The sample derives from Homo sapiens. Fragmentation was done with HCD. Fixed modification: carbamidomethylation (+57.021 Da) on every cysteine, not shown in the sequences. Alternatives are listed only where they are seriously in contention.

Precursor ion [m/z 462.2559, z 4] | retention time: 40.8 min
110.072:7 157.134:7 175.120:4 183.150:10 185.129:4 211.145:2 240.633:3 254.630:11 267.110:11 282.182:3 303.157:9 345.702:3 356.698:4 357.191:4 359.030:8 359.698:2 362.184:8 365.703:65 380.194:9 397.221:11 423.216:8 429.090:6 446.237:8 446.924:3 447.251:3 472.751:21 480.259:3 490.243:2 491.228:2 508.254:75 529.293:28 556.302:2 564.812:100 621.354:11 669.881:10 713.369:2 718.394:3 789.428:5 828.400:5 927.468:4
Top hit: HELQPLAIVDQRPSSR
Probability correct: 99%
Mods: none | Chemical formula: C79H132N26O25 | Theoretical neutral mass: 1844.9857 Da | Mass error: +4.8 ppm | Intensity explained: 93% | Bond coverage: 11 of 15 | Species: Homo sapiens | Neutral mass: 1844.994 Da
Marked peaks: 110.072: imm H | 157.134: int LA-CO | 175.120: y1 | 183.150: int PL-CO | 185.129: int LA | 211.145: int PL | 254.630: b4++ | 267.110: b2 | 282.182: int PLA | 303.157: b5++ | 356.698: y6-H2O++ | 357.191: y6-NH3++ | 359.698: b6++ | 362.184: b3-H2O | 365.703: y6++ | 380.194: b3 | 423.216: y7++ | 446.237: y4 | 446.924: y12+++ | 472.751: y8++ | 480.259: a4 | 490.243: b4-H2O | 491.228: b4-NH3 | 508.254: b4 | 529.293: y9++ | 556.302: y10-NH3++ | 564.812: y10++ | 621.354: y11++ | 669.881: y12++ | 713.369: y6-NH3 | 718.394: b6 | 789.428: b7 | 828.400: y7-NH3 | 927.468: y8-NH3